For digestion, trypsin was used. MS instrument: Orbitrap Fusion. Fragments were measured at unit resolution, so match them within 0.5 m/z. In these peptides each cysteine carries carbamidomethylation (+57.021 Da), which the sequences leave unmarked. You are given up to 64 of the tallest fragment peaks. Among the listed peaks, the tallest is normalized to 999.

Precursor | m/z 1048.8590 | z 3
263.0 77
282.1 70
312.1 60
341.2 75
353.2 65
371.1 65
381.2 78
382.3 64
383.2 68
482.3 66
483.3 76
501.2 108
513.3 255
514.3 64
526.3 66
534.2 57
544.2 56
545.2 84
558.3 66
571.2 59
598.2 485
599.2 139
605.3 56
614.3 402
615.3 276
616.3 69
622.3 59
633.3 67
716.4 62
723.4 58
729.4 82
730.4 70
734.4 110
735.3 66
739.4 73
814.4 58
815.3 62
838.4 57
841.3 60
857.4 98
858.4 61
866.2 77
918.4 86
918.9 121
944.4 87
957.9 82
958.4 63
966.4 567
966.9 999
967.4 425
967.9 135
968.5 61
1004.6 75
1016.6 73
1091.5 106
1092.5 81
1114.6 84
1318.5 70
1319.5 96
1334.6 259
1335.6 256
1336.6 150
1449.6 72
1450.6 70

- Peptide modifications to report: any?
  Modifications to report: none.

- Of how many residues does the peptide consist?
  A total of 30 residues.

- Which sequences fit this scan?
  - YVIQETPLAVVPPSGGSDGWSFQDTPLGAR (confidence 99%)

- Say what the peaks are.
  966.9 is y(19)++, 614.3 is y(6), 1334.6 is y(12), 1335.6 is y(12) iso1, 513.3 is y(5), 734.4 is b(6), 1091.5 is y(10), 857.4 is y(8), 944.4 is b(8), 918.4 is y(18)++, 1114.6 is b(10), 957.9 is y(19)-NH3++ or y(19)-H2O++, 729.4 is y(7), 1092.5 is y(10) iso1, 263.0 is b(2), 1004.6 is y(9), 1449.6 is y(13), 1450.6 is y(13) iso1, 633.3 is b(5), 735.3 is b(6) iso1, 514.3 is y(5) iso1, 716.4 is b(6)-H2O, 858.4 is y(8) iso1, 814.4 is b(7)-NH3, 605.3 is a(5)

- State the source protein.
  Phycobilisome linker polypeptide (Tery_4104, Q10XB2), residues 193 to 222.

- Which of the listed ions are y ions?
  y5, y6, y7, y8, y9, y10, y12, y13, y18 and y19.

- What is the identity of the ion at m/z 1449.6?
  The peak at m/z 1449.6 is y(13): the last 13 residues (DGWSFQDTPLGAR), charge 1+.